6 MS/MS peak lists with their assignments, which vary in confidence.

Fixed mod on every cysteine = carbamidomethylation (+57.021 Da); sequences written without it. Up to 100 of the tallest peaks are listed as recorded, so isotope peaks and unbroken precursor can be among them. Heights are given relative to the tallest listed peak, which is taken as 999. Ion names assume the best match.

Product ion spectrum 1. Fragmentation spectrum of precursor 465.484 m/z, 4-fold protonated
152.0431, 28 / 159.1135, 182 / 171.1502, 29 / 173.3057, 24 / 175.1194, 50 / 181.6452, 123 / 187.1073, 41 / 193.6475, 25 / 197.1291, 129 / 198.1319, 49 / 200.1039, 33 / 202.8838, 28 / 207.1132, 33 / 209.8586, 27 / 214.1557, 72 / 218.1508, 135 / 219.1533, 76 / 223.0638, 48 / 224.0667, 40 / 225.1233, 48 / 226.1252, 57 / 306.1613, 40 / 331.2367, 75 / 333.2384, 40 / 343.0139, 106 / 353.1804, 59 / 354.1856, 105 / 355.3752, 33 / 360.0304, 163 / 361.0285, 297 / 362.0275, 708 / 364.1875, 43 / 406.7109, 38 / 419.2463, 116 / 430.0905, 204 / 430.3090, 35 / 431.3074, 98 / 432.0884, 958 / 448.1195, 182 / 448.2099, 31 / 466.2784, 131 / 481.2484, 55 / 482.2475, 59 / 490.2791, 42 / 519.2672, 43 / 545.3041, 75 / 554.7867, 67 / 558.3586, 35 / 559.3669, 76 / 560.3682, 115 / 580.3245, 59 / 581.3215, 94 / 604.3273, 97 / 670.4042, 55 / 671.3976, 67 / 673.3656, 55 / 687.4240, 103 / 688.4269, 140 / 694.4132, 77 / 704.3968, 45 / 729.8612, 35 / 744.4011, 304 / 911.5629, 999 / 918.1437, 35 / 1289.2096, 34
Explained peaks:
175.12 → y1
306.16 → y2
419.25 → y3
490.28 → y4
604.33 → y5
406.71 → b7 2+
519.27 → b9 2+
554.79 → b10 2+
What it could be:
* KEEKAEPPQAM(ox)NALMR: high, 90%

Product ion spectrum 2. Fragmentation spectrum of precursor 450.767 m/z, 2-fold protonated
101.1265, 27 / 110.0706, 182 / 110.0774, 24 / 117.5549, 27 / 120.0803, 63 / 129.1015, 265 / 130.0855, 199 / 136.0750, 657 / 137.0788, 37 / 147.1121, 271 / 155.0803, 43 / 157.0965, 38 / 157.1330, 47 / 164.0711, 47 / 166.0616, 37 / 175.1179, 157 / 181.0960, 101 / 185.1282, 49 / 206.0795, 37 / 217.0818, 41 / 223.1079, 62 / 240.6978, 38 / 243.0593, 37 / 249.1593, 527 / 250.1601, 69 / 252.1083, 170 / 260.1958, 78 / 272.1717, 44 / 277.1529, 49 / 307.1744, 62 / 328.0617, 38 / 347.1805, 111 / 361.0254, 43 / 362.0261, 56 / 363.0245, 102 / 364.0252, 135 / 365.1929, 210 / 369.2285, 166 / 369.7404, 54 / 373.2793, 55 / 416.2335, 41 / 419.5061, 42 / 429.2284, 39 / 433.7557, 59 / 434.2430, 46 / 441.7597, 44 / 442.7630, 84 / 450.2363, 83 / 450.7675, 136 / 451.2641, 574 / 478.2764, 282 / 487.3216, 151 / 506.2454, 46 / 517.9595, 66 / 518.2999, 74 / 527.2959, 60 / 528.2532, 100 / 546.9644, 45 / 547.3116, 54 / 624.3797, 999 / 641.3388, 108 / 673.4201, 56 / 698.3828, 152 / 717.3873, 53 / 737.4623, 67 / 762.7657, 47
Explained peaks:
147.11 → y1
260.20 → y2
373.28 → y3
487.32 → y4
624.38 → y5
737.46 → y6
277.15 → b2
528.25 → b4
641.34 → b5
129.10 → y1-H2O
130.09 → y1-NH3
249.16 → a2
441.76 → precursor-H2O 2+
450.77 → precursor 2+
252.11 → HN internal
365.19 → IHN internal
478.28 → IHNL internal
110.07 → immonium H
136.08 → immonium Y
137.08 → immonium Y isotope
250.16 → a2 isotope
What it could be:
* YIHNLLK: very high, 99%

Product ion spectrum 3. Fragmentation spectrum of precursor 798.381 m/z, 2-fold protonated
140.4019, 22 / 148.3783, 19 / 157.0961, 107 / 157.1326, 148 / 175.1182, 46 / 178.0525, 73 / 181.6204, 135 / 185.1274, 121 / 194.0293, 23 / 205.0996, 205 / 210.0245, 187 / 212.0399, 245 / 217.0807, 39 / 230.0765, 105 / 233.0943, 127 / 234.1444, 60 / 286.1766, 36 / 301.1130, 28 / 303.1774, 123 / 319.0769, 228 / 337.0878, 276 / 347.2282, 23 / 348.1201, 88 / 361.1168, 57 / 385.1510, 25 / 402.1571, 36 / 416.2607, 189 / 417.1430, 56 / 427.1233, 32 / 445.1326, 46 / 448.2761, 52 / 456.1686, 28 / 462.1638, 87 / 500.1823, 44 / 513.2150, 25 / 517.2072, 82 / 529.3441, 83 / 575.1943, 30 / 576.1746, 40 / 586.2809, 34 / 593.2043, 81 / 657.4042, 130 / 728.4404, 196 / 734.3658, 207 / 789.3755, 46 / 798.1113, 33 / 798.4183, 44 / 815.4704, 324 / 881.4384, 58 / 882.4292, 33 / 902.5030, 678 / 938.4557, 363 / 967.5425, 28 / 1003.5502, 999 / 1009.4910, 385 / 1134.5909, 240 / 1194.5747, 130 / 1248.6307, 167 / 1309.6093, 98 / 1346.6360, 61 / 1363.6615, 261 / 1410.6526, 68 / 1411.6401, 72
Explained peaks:
175.12 → y1
303.18 → y2
416.26 → y3
529.34 → y4
657.40 → y5
728.44 → y6
815.47 → y7
902.50 → y8
1003.55 → y9
1134.59 → y10
1248.63 → y11
1363.66 → y12
233.09 → b2
348.12 → b3
462.16 → b4
593.20 → b5
1346.64 → y12-NH3
445.13 → b4-NH3
575.19 → b5-H2O
576.17 → b5-NH3
205.10 → a2
789.38 → precursor-H2O 2+
230.08 → DN internal
361.12 → MDN internal
What it could be:
* TMDNMTSSAQIIQR: very high, 99%

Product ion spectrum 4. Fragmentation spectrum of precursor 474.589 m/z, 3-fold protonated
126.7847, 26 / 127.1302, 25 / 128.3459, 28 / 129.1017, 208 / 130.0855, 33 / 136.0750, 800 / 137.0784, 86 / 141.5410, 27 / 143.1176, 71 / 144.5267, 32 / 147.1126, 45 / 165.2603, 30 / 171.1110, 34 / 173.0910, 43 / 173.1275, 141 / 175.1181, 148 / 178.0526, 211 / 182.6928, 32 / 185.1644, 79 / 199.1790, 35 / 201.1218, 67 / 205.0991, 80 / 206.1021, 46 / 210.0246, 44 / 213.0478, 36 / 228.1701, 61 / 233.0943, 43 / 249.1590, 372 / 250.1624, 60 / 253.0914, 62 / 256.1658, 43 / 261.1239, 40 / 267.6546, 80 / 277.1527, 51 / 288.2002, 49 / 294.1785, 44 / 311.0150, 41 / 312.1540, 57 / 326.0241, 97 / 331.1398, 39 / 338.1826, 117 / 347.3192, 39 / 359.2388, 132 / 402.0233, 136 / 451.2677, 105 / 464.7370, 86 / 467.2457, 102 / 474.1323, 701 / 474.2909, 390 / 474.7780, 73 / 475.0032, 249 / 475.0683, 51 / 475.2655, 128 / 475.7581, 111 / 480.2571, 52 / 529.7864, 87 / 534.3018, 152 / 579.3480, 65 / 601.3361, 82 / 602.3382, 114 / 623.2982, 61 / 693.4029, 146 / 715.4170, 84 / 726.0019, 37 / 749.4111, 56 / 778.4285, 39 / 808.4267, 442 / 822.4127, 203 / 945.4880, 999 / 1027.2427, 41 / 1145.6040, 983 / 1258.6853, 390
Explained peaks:
175.12 → y1
288.20 → y2
451.27 → y3
693.40 → y5
808.43 → y6
945.49 → y7
529.79 → y8 2+
1145.60 → y9
1258.69 → y10
277.15 → b2
464.74 → y7-NH3 2+
249.16 → a2
173.13 → LS-CO internal
201.12 → LS internal
253.09 → HD internal
338.18 → SLH internal
136.08 → immonium Y
137.08 → immonium Y isotope
250.16 → a2 isotope
What it could be:
* YLSLHDNKYIR: very high, 99%

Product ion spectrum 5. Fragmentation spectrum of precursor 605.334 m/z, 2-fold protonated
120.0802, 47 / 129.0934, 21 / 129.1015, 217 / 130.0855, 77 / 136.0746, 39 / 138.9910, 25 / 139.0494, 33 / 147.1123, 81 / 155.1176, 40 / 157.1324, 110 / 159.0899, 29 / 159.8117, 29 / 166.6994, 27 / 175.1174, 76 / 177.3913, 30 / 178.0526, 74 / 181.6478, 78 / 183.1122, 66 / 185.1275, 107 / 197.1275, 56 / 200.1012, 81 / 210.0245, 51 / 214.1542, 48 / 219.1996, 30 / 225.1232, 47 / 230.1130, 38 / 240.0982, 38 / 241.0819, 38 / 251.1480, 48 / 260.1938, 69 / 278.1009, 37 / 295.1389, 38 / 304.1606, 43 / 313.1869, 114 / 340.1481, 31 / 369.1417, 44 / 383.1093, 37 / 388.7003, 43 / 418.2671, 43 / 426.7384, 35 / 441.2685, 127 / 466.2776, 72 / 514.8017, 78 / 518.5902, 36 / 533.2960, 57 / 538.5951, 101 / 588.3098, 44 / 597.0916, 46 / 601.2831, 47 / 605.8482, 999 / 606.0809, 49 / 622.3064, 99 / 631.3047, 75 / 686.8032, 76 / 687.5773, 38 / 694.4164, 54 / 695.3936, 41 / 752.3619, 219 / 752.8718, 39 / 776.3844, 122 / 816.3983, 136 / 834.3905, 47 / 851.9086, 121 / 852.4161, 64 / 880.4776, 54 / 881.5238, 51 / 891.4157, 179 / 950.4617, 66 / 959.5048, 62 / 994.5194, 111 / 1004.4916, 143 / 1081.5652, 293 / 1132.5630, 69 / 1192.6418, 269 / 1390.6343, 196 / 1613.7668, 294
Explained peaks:
147.11 → y1
260.19 → y2
418.27 → y4
694.42 → y6
880.48 → y7
994.52 → y8
1081.57 → y9
950.46 → b8
129.10 → y1-H2O
130.09 → y1-NH3
136.07 → immonium Y
159.09 → immonium W
What it could be:
* KSNWYLGTIK: very high, 99%

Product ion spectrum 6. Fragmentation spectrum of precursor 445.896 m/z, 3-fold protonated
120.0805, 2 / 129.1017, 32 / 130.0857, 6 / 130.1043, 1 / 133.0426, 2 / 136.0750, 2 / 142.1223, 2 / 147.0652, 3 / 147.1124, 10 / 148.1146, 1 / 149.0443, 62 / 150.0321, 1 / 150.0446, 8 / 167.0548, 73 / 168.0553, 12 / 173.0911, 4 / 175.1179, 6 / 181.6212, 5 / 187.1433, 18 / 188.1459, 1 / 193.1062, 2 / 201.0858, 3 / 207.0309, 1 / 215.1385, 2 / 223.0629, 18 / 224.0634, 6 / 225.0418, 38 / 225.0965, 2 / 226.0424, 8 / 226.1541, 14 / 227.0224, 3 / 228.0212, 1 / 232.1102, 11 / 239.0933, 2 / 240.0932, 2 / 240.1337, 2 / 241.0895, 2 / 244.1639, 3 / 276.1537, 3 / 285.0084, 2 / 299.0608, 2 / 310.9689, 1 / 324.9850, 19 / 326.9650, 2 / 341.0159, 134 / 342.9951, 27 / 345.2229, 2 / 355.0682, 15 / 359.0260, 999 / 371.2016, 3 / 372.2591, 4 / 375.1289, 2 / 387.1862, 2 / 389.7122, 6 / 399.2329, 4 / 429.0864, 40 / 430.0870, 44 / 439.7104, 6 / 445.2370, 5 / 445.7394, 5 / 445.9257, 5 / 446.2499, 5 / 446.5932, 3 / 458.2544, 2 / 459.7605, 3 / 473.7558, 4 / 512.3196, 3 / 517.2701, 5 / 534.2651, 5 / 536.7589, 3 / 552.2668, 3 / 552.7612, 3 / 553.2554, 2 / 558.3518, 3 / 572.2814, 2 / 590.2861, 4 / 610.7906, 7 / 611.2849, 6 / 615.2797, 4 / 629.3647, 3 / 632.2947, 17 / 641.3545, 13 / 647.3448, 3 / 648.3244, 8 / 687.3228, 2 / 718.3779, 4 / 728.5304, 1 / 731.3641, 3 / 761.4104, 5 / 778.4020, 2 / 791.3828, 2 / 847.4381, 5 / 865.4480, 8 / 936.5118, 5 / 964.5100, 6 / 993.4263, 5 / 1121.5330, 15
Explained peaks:
147.11 → y1
276.15 → y2
590.29 → y4
718.38 → y5
439.71 → y6 2+
993.43 → y7
1121.53 → y8
215.14 → b2
458.25 → b4
129.10 → y1-H2O
130.09 → y1-NH3
387.19 → y3-NH3
572.28 → y4-H2O
552.27 → y8-H2O 2+
552.76 → y8-NH3 2+
187.14 → a2
133.04 → immonium C(cam)
130.10 → y1-H2O isotope
148.11 → y1 isotope
188.15 → a2 isotope
What it could be:
* TIKDCKWQEK: low, 60%

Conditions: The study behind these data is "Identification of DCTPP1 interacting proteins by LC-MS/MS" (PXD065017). Species of origin: Homo sapiens. enzyme=trypsin. Acquired on Orbitrap Eclipse. Fragment m/z values are singly charged equivalents where a charge could be assigned, and as recorded otherwise.